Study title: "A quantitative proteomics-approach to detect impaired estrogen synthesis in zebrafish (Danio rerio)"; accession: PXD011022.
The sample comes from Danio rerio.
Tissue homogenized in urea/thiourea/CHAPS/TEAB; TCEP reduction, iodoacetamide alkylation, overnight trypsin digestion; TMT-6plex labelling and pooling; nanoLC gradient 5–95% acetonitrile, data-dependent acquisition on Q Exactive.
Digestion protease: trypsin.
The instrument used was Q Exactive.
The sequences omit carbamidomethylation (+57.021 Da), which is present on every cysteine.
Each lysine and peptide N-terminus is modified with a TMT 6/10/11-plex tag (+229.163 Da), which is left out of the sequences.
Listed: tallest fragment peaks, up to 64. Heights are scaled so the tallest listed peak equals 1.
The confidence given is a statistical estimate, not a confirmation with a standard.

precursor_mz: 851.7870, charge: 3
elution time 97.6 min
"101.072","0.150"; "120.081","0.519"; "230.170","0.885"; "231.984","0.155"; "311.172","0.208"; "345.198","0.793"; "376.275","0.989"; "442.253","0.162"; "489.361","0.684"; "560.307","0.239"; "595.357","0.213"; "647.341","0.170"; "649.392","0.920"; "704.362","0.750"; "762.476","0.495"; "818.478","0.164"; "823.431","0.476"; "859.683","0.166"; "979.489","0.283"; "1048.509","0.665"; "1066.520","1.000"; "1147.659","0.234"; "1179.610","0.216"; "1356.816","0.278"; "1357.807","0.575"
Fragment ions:
m/z 101.072: Imm-Q
m/z 120.081: Imm-F
m/z 230.170: intact tag
m/z 376.275: y1
m/z 489.361: y2
m/z 560.307: b3
m/z 647.341: b4
m/z 649.392: y3
m/z 704.362: b5
m/z 762.476: y4
m/z 979.489: b7
m/z 1048.509: b8-H2O
m/z 1066.520: b8
m/z 1179.610: b9
Possible identities:
- LCGSGFQSIINGAQEICLK (0.99)
Monoisotopic mass: 2552.3497 Da
Explained intensity: 70%
Backbone bonds with an ion: 10 of 18
Source protein: 3-ketoacyl-CoA thiolase, mitochondrial (acaa2, Q7ZVG1)
Residues: 91-109
Protein's organism: Danio rerio
Neutral mass: 2552.339 Da